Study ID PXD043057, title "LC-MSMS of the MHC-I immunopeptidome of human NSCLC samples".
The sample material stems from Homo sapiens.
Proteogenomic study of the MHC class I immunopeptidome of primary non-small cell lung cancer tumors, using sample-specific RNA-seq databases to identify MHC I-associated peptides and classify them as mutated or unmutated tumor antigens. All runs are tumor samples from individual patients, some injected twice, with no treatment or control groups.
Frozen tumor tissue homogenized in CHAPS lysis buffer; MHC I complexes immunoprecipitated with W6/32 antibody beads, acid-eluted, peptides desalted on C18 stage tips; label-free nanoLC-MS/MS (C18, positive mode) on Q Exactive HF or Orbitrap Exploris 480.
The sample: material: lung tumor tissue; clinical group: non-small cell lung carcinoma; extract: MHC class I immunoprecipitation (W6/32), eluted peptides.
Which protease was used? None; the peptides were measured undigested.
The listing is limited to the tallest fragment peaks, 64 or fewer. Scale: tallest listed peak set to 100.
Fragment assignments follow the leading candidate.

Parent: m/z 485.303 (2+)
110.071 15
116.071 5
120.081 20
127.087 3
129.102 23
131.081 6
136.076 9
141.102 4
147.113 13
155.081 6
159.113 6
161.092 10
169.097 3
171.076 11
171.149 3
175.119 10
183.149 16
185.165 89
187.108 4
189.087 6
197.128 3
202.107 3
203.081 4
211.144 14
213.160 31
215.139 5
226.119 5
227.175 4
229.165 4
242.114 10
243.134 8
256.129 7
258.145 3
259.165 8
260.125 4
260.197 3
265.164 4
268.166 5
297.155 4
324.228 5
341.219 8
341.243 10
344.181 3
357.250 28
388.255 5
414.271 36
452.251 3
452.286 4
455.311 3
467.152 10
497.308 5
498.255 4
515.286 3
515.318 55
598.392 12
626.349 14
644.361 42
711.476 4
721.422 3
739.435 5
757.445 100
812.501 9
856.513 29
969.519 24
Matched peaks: 147.113: y1 +K; 260.197: y2 +L; 357.250: y3 +P; 414.271: y4 +G; 515.318: y5 +T; 644.361: y6 +E; 757.445: y7 +I; 856.513: y8 +V; 213.160: b2 +IV; 129.102: y1-18; 497.308: y5-18; 626.349: y6-18; 739.435: y7-18; 185.165: a2; 127.087: int. GP-28; 155.081: int. GP; 183.149: int. PL-28; 211.144: int. PL; 215.139: int. IE-28; 243.134: int. IE; 256.129: int. TGP; 268.166: int. GPL; 344.181: int. IET
Proposed sequence: IVIETGPLK
How sure: very strong, 99%
Mods: none; Calculated mass: 968.5906 Da; Matched intensity: 66%; Cleavages seen: 8 of 8; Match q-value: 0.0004; Protein's organism: Homo sapiens; Precursor neutral mass: 968.591 Da; Order taken from the database: none
Further peaks fit a co-eluting peptide: TSALPIIQK, charge 2, m/z 485.80; its peaks: 189.087: b2; 260.125: b3; 388.255: y3; 598.392: y5; 711.476: y6